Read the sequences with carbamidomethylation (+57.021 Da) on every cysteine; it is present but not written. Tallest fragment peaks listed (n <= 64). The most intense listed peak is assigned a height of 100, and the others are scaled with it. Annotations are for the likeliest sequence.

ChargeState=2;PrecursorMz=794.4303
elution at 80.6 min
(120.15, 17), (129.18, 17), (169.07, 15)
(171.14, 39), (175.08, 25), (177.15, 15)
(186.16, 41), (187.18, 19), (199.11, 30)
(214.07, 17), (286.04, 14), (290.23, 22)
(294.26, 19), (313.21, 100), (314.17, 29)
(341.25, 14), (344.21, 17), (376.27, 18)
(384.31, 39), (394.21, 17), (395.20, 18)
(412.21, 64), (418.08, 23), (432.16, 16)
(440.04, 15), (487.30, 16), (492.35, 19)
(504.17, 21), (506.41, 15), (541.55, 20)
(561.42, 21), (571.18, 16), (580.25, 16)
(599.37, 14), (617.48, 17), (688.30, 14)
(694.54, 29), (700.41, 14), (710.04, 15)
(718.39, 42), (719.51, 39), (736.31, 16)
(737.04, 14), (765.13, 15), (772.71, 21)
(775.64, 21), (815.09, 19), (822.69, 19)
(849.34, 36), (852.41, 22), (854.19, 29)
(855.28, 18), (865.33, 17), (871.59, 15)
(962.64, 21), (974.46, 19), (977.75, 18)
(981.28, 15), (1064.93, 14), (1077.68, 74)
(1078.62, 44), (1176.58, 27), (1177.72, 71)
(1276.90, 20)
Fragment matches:
a2: 171.14
y1: 175.08
b2: 199.11
b3: 313.21
y3: 376.27
a4: 384.31
b4-H2O: 394.21
b4-NH3: 395.20
b4: 412.21
y4: 504.17
y6: 718.39
y7: 849.34
b8-H2O: 852.41
y9: 1077.68
y9 13C: 1078.62
y10: 1176.58
Top candidate: VVNVVDLMTLQSNR
Match confidence: confident
Formula: C67H118N20O22S; Theoretical neutral mass: 1586.8450 Da; Matched intensity: 39%; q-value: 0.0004; Residues the ladder does not order: D6-L7, T9-L10, S12-N13

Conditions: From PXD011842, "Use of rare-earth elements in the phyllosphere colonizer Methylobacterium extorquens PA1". Source species: Methylorubrum extorquens PA1. Recorded for this sample: strain: PA1; material: bacterial cells. Digest: trypsin. Run on Orbitrap Fusion, fragmented with HCD. Fragment m/z values are accurate only to about 0.5.